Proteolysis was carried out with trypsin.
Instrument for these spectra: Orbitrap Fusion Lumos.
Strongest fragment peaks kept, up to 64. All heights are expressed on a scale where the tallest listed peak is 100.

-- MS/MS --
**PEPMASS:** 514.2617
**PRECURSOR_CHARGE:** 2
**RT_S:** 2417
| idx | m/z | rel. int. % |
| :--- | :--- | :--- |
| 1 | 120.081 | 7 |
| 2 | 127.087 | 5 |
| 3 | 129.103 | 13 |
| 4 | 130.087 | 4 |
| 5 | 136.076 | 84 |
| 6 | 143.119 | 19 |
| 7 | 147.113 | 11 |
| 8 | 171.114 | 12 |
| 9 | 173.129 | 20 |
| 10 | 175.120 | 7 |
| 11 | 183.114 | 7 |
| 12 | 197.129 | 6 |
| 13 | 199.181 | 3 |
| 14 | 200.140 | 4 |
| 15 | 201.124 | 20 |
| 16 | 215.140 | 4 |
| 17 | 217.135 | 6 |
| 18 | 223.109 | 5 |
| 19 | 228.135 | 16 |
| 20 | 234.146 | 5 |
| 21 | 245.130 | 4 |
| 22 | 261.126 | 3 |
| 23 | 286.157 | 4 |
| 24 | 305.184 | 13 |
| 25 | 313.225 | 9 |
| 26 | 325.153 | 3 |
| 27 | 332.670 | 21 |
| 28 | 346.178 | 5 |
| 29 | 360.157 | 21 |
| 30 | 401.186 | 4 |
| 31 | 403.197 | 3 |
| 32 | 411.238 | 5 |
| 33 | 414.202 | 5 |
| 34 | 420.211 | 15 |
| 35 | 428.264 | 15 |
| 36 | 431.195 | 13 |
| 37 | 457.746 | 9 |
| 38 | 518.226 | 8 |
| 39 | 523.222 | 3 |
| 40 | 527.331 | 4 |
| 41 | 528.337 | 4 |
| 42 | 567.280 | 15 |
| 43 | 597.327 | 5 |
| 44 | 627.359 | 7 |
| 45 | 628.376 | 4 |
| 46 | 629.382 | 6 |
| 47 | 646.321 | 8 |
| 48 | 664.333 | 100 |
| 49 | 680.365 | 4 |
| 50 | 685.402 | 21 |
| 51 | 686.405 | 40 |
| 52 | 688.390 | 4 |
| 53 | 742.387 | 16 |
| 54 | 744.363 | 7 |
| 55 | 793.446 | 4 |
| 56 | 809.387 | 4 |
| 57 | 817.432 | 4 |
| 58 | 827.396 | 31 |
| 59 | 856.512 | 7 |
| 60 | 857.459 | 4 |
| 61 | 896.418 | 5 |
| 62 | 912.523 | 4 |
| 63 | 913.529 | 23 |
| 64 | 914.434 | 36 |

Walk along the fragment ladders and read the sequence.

Since the precursor at m/z 514.2617 has charge 2+, its neutral mass is 1026.509 Da.

Beginning at water plus a proton (19.018), read the y ions from the C-terminus:
y1 147.113: +128.095 = K
y2 234.146: +87.033 = S
y3 305.184: +71.038 = A
y4 420.211: +115.027 = D
y5 567.280: +147.069 = F
y6 664.333: +97.053 = P
y7 827.396: +163.063 = Y
y8 914.434: +87.038 = S
The whole peptide (MH+) lies 113.08 above the last y ion, matching L/I

Answer: the peptide is ISYPFDASK, with calculated mass 1026.502 Da. The masses do not tell L from I, so that choice is not read from the ladders.

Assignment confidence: 0.99
Fragment matches: imm(F) (120.081), y_1-18 (129.103), y_1-17 (130.087), imm(Y) (136.076), y_1 (147.113), a_2 (173.129), b_2-18 (183.114), b_2 (201.124), int(PF-28) (217.135), y_2 (234.146), int(PF) (245.130), int(YP) (261.126), y_3 (305.184), y_6(2+) (332.670), b_3-18 (346.178), int(PFD) (360.157), y_7(2+) (414.202), y_4 (420.211), int(PFDA) (431.195), int(PFDAS) (518.226), int(YPFD) (523.222), y_5 (567.280), y_6-18 (646.321), y_6 (664.333), y_7-18 (809.387), y_7 (827.396), y_8-18 (896.418), y_8 (914.434)